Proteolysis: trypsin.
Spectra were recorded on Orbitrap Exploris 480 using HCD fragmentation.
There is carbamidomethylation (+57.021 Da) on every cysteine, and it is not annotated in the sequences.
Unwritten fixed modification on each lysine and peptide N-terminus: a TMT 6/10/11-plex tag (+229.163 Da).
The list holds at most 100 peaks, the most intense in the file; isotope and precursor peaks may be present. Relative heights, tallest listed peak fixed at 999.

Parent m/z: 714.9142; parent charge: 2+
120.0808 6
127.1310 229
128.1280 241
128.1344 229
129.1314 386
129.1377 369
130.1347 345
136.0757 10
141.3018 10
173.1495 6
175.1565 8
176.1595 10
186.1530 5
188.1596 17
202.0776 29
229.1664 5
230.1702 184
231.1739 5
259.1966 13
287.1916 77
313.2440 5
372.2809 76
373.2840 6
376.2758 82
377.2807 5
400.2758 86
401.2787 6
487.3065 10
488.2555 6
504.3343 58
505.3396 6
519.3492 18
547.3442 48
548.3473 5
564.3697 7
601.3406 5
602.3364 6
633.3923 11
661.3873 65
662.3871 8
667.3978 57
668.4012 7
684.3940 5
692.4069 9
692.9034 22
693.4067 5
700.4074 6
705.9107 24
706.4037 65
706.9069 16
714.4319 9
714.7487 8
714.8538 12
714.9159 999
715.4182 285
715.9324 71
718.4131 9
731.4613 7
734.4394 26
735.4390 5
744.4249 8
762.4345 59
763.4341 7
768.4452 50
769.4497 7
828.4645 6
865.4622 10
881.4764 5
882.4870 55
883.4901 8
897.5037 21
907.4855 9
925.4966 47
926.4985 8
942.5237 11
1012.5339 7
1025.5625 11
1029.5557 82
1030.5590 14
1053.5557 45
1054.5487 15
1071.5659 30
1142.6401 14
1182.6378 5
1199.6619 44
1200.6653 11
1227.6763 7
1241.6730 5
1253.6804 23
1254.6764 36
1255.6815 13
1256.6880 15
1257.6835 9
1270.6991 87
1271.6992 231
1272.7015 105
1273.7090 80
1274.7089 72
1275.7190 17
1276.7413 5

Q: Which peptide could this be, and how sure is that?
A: GIFNTYQK
Conf.: high

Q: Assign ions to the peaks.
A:
120.0808 imm F
127.1310 reporter
128.1280 reporter
128.1344 reporter
129.1314 reporter
129.1377 reporter
130.1347 reporter
136.0757 imm Y
230.1702 intact tag
231.1739 intact tag iso1
259.1966 a1
287.1916 b1
372.2809 a2
373.2840 a2 iso1
376.2758 y1
377.2807 y1 iso1
400.2758 b2
401.2787 b2 iso1
487.3065 y2-NH3
504.3343 y2
505.3396 y2 iso1
519.3492 a3
547.3442 b3
548.3473 b3 iso1
633.3923 a4
661.3873 b4
662.3871 b4 iso1
667.3978 y3
668.4012 y3 iso1
705.9107 precursor-H2O++
706.4037 precursor-NH3++
706.9069 precursor-NH3++ iso1
714.9159 precursor++
715.4182 precursor++ iso1
734.4394 a5
735.4390 a5 iso1
744.4249 b5-H2O
762.4345 b5
763.4341 b5 iso1
768.4452 y4
769.4497 y4 iso1
865.4622 y5-NH3
882.4870 y5
883.4901 y5 iso1
897.5037 a6
907.4855 b6-H2O
925.4966 b6
926.4985 b6 iso1
1012.5339 y6-NH3
1025.5625 a7
1029.5557 y6
1030.5590 y6 iso1
1053.5557 b7
1142.6401 y7

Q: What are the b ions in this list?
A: b1, b2, b3, b4, b5, b6 and b7.

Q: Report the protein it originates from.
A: Fumarate hydratase class I (EG352_13945, A0A5R9PQG4, Chryseobacterium indologenes), residues 131 to 138; it is shared, with other genes numbering 1.

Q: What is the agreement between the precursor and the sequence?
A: Calculated m/z 714.9162 implies an error of -2.8 ppm.